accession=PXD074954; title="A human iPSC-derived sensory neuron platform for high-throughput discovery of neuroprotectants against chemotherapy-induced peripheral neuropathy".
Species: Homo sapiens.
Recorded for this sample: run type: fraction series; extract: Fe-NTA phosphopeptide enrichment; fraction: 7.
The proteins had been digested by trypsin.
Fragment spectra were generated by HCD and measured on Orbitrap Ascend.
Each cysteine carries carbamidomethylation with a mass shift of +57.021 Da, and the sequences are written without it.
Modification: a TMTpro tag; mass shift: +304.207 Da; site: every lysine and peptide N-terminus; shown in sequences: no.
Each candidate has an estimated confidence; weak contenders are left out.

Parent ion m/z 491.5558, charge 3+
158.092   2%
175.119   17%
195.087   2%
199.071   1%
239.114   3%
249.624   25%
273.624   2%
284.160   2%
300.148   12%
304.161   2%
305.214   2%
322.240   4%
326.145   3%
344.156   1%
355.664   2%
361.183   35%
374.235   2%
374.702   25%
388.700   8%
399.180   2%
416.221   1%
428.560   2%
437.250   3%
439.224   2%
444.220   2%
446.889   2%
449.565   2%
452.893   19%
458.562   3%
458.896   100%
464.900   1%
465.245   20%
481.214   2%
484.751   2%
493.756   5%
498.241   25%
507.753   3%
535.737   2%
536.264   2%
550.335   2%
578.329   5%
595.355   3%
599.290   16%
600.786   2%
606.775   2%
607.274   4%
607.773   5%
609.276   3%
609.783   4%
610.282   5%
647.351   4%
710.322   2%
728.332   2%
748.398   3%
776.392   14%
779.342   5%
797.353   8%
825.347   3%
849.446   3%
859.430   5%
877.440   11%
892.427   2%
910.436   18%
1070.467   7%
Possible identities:
1) CLS(ph)ETHGER, probability 99%
Modifications: phosphorylation on S3 | Monoisotopic mass: 1471.6451 Da | Share of listed intensity explained: 71% | Taxon: Homo sapiens | Precursor neutral mass: 1471.646 Da | Order not fixed by the main ion series: none
Peaks accounted for:
mz,ion
158.09,y1-NH3
175.12,y1
195.09,internal HG
239.11,internal TH
249.62,y4++
300.15,y5++
304.16,y2
305.21,cleaved tag
344.16,y3-NH3
355.66,y6-H2O++
361.18,y3
399.18,y7-H3PO4++
437.25,a1
458.90,precursor-H3PO4+++
465.25,b1
481.21,y4-NH3
498.24,y4
507.75,b6-H3PO4++
536.26,b7-H3PO4++
550.34,a2
578.33,b2
599.29,y5
600.79,b8-H3PO4++
647.35,b3-H3PO4
710.32,y6-H2O
728.33,y6
776.39,b4-H3PO4
797.35,y7-H3PO4
877.44,b5-H3PO4
910.44,y8-H3PO4